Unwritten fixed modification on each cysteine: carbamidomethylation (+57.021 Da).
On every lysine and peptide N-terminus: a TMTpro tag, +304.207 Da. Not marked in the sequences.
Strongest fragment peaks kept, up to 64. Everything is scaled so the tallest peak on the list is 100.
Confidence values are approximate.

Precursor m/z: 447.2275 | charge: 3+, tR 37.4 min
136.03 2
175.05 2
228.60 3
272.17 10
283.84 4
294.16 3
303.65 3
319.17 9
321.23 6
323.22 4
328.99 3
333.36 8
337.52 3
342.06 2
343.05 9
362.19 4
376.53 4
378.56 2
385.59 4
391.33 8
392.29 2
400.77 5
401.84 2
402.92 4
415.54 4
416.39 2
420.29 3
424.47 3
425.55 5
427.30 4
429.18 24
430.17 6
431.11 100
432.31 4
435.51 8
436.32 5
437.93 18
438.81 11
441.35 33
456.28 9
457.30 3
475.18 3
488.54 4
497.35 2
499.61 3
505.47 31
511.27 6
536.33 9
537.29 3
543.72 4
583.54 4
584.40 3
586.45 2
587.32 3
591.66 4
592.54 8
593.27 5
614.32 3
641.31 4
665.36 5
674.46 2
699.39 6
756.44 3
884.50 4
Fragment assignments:
ion	m/z
y1	175.05
y3	319.17
y4	456.28
y6	641.31
y6^2+	321.23
y8^2+	431.11
b3	536.33
b4	699.39
b5	756.44
b6	884.50
b7^2+	511.27
prec-H2O^3+	441.35
Y immonium	136.03
y4 iso1	457.30
b3 iso1	537.29
Candidate peptides:
1. SSGYGQHGSR | almost certain
Mods: only the fixed ones | Calculated mass: 1338.6601 Da | Share of listed intensity explained: 43% | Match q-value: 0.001 | Observed mass: 1338.661 Da | Cleavage: one end was not made by the enzyme | Residues whose order the peaks leave open: S1-S2, G8-S9

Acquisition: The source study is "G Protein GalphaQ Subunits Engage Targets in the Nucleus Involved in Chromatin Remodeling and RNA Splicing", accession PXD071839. Origin (species): Homo sapiens. Recorded for this sample: strain: HEK293A; material: cells; extract: streptavidin pulldown of biotinylated proteins; multiplexed conditions: Galphaq(Q209L)-TurboID, Galphaq(wild type)-TurboID, TurboID-CaaX control. Digestion protease: trypsin. MS instrument: Orbitrap Fusion | fragmentation: CID. Fragment m/z values are accurate only to about 0.5.